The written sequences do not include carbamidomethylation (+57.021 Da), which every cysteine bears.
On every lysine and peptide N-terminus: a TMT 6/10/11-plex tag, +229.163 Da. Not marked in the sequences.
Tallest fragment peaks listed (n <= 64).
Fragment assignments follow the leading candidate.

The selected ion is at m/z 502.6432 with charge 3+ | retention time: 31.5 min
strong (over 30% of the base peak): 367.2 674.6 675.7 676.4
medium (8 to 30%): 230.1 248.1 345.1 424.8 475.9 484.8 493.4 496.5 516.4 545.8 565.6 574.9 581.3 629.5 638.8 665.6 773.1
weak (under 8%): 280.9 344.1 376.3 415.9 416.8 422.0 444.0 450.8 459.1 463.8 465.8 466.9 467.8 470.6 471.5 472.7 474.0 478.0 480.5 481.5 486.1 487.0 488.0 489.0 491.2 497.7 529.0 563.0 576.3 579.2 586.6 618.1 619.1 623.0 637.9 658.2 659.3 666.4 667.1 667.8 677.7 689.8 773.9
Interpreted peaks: 367.2 (y2(2+)), 581.3 (y6(2+)), 773.1 (b5), 496.5 (p-18(3+)), 424.8 (y3(2+)), 345.1 (b1), 545.8 (y5(2+)), 565.6 (b6(2+)), 415.9 (b2), 658.2 (b4), 773.9 (b5 isotope), 529.0 (b3), 659.3 (b4 isotope), 416.8 (b2 isotope)
Proposed sequence: DALEDKK (prob. 0.99)
Modifications: only the fixed ones; Molecular formula: C58[13C]12H119N12[15N]3O20; Calculated monoisotopic mass: 1504.9069 Da; Precursor mass error: +0.5 ppm; Share of listed intensity explained: 32%; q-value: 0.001; Precursor neutral mass: 1504.908 Da; Order not fixed by the main ion series: none

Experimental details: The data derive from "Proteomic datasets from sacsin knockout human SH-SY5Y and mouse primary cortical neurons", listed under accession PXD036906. Sample from Mus musculus. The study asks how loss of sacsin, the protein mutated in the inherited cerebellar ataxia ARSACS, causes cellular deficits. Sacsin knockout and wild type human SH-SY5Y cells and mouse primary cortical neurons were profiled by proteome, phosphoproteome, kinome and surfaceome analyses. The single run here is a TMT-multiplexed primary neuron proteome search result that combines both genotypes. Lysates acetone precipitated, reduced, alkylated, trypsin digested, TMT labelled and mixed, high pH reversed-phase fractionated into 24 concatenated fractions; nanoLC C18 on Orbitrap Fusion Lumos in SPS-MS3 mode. Digestion: trypsin. Fragmentation | CID. Fragments were measured at unit resolution, so match them within 0.5 m/z.